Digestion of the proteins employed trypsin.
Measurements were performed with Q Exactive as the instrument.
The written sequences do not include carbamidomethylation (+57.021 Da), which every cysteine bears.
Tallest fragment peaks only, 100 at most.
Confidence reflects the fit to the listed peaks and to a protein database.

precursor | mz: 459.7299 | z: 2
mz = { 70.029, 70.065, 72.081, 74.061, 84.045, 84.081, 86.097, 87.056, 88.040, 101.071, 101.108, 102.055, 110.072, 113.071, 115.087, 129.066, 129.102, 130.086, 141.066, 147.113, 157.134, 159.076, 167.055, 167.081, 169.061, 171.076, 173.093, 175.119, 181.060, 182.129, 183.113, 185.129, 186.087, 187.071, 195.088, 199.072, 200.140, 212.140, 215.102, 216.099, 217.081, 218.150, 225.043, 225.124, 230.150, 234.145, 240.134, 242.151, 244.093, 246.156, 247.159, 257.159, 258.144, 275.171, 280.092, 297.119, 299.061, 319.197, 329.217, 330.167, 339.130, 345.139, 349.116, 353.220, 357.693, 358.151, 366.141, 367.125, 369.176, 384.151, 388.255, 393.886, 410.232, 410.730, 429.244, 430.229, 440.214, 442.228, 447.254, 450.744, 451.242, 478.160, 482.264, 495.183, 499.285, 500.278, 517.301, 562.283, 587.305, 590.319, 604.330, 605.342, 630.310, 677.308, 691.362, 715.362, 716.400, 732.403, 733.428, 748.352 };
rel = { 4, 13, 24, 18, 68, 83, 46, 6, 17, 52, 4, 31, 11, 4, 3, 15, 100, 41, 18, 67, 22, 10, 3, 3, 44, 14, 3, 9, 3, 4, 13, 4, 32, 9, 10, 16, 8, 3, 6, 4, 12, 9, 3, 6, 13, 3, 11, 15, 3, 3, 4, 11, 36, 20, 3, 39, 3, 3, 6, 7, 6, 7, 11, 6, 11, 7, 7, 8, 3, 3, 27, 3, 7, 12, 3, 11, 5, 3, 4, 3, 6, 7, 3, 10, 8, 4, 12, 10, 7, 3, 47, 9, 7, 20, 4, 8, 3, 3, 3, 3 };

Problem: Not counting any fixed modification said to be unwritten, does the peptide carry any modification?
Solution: No modification to report.

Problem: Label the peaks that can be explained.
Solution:
147.113 y(1) +K
275.171 y(2) +Q
388.255 y(3) +L
517.301 y(4) +E
604.330 y(5) +S
187.071 b(2) +EG
129.102 y(1)-H2O
130.086 y(1)-NH3
257.159 y(2)-H2O
258.144 y(2)-NH3
499.285 y(4)-H2O
587.305 y(5)-NH3
715.362 y(6)-NH3
357.693 y(6)-H2O(2+)
169.061 b(2)-H2O
297.119 b(3)-H2O
384.151 b(4)-H2O
102.055 a(1)
159.076 a(2)
330.167 int. SEL
345.139 int. QSE
84.045 imm(E-H2O)
84.081 imm(K-NH3)
86.097 imm(L/I)
101.071 imm(Q)
101.108 imm(K)

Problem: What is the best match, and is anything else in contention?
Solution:
1. EGQSELQK - 0.99

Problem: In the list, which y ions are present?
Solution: y1, y2, y3, y4 and y5.

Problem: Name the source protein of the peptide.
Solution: VWFA domain-containing protein (MEDL_41568, A0A8S3T3Z8), residues 577 to 584 (other genes whose proteins hold it: 1).

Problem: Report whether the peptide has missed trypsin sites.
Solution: Count: 0.

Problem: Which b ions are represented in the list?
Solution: b2.